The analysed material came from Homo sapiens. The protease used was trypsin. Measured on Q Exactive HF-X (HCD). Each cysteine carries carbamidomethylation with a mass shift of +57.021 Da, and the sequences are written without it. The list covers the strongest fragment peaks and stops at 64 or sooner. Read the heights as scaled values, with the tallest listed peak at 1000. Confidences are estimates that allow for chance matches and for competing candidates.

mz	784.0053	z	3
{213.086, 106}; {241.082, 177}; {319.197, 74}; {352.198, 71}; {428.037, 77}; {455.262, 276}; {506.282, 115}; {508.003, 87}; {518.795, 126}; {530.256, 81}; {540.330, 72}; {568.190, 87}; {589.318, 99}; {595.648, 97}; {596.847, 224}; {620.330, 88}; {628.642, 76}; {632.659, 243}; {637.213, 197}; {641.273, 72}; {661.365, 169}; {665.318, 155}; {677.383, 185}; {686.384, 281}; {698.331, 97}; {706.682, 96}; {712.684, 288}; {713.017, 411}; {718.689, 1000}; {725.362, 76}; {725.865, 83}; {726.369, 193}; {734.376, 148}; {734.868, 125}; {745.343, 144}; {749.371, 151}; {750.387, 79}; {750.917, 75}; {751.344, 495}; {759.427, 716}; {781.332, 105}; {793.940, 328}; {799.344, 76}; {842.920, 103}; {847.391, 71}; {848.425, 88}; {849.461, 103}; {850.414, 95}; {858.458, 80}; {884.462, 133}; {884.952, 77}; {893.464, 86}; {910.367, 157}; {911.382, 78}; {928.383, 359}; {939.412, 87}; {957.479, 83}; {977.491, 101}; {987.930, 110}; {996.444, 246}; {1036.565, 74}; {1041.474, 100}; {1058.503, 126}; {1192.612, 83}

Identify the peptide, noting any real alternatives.
[Gln->pyro-Glu]-QEES[Phospho]ES[Phospho]PVERPLKENPPNK
Confidence: very strong, 99%

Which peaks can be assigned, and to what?
ion	m/z
y13^2	759.427
precursor-H3PO4^3	751.344
y14-H3PO4^2	793.940
y4	455.262
b17-H3PO4^2	996.444
y10^2	596.847
b2	241.082
y11^2	661.365
y9^2	518.795
a2	213.086
y14^2	842.920
b5-H3PO4	568.190
y15-H3PO4^2	858.458
y13-NH3^2	750.917
y9	1036.565

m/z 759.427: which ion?
The ion at m/z 759.427 is y13^2, corresponding to the last 13 residues (PVERPLKENPPNK), charge 2+.

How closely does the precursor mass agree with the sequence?
Referenced to the computed m/z of 784.0048, the error is +0.6 ppm.